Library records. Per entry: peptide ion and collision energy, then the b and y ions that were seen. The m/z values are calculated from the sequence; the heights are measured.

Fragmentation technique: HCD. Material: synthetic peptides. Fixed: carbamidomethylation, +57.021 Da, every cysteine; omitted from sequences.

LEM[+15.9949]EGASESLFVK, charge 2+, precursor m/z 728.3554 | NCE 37
147.113; 73 <y1+>
243.134; 86 <b2+>
246.181; 68 <y2+>
390.169; 23 <b3+>
393.250; 69 <y3+>
506.334; 21 <y4+>
593.366; 42 <y5+>
722.408; 18 <y6+>
809.440; 74 <y7+>
880.477; 28 <y8+>
937.499; 100 <y9+>
1066.542; 48 <y10+>
1213.577; 5 <y11+>

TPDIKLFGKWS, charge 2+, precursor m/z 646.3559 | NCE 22
106.050; 1 <y1+>
199.108; 6 <b2+>
292.129; 28 <y2+>
314.135; 11 <b3+>
420.224; 3 <y3+>
427.219; 13 <b4+>
477.246; 9 <y4+>
489.792; 5 <y8++>
500.795; 14 <b9++>
547.306; 33 <y9++>
555.314; 7 <b5+>
593.835; 100 <b10++>
595.832; 26 <y10++>
668.398; 10 <b6+>
737.398; 10 <y6+>
815.466; 13 <b7+>
865.493; 13 <y7+>
872.488; 5 <b8+>
978.577; 11 <y8+>
1000.583; 35 <b9+>
1093.604; 10 <y9+>

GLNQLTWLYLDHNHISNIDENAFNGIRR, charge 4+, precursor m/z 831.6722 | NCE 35
171.113; 48 <b2+>
175.119; 100 <y1+>
285.156; 24 <b3+>
413.214; 18 <b4+>
417.241; 12 <y7++>
474.262; 20 <y8++>
501.326; 13 <y4+>
538.783; 57 <y9++>
596.297; 13 <y10++>
615.369; 10 <y5+>
627.346; 6 <b6+>
669.668; 14 <y17+++>
708.011; 10 <y18+++>
745.705; 12 <y19+++>
753.376; 56 <y13++>
800.060; 25 <y20+++>
809.918; 30 <y14++>
833.474; 11 <y7+>
837.754; 15 <y21+++>
878.448; 54 <y15++>
933.463; 14 <y23+++>
935.469; 47 <y16++>
947.517; 7 <y8+>
953.484; 9 <b16++>
1003.999; 59 <y17++>
1050.523; 9 <b27+++>
1061.512; 36 <y18++>
1076.560; 22 <y9+>
1118.054; 33 <y19++>
1191.587; 25 <y10+>
1199.586; 32 <y20++>
1256.128; 21 <y21++>

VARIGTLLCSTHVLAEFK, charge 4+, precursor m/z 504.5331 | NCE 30
147.113; 30 <y1+>
171.113; 9 <b2+>
249.163; 3 <b5++>
294.181; 47 <y2+>
299.687; 4 <b6++>
327.214; 5 <b3+>
356.229; 4 <b7++>
397.866; 4 <y10+++>
422.240; 13 <y7++>
423.224; 4 <y3+>
435.560; 8 <y11+++>
472.764; 10 <y8++>
494.261; 16 <y4+>
497.319; 10 <b5+>
516.280; 19 <y9++>
596.295; 100 <y10++>
598.367; 53 <b6+>
607.345; 21 <y5+>
615.673; 6 <y16+++>
639.352; 47 <y17+++>
652.837; 51 <y11++>
655.356; 3 <b12++>
706.413; 12 <y6+>
709.379; 8 <y12++>
711.451; 63 <b7+>
824.535; 8 <b8+>
843.472; 10 <y7+>
944.520; 7 <y8+>
1031.552; 9 <y9+>

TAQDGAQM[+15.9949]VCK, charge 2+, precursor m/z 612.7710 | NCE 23
147.113; 11 <y1+>
173.092; 18 <b2+>
301.151; 14 <b3+>
307.143; 15 <y2+>
406.212; 5 <y3+>
416.178; 15 <b4+>
526.729; 100 <y9++>
544.236; 5 <b6+>
553.247; 5 <y4+>
562.247; 16 <y10++>
672.295; 5 <b7+>
681.306; 13 <y5+>
752.343; 9 <y6+>
809.364; 28 <y7+>
918.399; 5 <b9+>
924.391; 41 <y8+>
1052.450; 13 <y9+>

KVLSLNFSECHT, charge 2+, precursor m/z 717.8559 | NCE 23
120.066; 14 <y1+>
228.171; 26 <b2+>
257.124; 19 <y2+>
341.255; 25 <b3+>
417.155; 24 <y3+>
428.287; 8 <b4+>
541.371; 20 <b5+>
604.274; 10 <y10++>
633.230; 18 <y5+>
653.808; 9 <y11++>
655.414; 9 <b6+>
658.327; 100 <b11++>
780.298; 24 <y6+>
802.482; 12 <b7+>
894.341; 41 <y7+>
1007.425; 14 <y8+>
1018.557; 15 <b9+>
1094.457; 48 <y9+>
1178.587; 19 <b10+>
1207.541; 58 <y10+>
1306.610; 17 <y11+>

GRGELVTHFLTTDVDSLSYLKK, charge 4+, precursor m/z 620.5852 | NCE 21
147.113; 3 <y1+>
284.156; 1 <b8+++>
319.697; 1 <y5++>
376.239; 1 <y6++>
419.755; 4 <y7++>
425.730; 6 <b8++>
477.269; 3 <y8++>
499.264; 7 <b9++>
509.604; 1 <b14+++>
513.278; 4 <b5+>
526.803; 5 <y9++>
551.355; 2 <y4+>
555.806; 4 <b10++>
589.649; 8 <y15+++>
606.330; 5 <b11++>
612.346; 4 <b6+>
623.332; 2 <y16+++>
634.840; 1 <y11++>
638.387; 8 <y5+>
643.662; 62 <b18+++>
656.854; 1 <b12++>
685.364; 2 <y12++>
698.016; 100 <b19+++>
713.394; 2 <b7+>
714.367; 18 <b13++>
735.711; 31 <b20+++>
741.906; 4 <y13++>
751.471; 1 <y6+>
763.902; 5 <b14++>
815.440; 5 <y14++>
821.415; 8 <b15++>
838.503; 2 <y7+>
864.931; 5 <b16++>
953.530; 3 <y8+>

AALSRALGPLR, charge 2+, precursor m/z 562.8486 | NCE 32
143.081; 19 <b2+>
175.119; 100 <y1+>
256.166; 13 <b3+>
288.203; 2 <y2+>
343.198; 4 <b4+>
370.724; 2 <b8++>
385.256; 10 <y3+>
391.753; 5 <y7++>
419.251; 7 <b9++>
435.269; 6 <y8++>
442.277; 38 <y4+>
475.793; 2 <b10++>
491.811; 7 <y9++>
499.299; 16 <b5+>
527.330; 5 <y10++>
555.361; 32 <y5+>
570.336; 7 <b6+>
626.398; 42 <y6+>
683.420; 23 <b7+>
740.441; 39 <b8+>
837.494; 3 <b9+>
869.532; 1 <y8+>
950.578; 41 <b10+>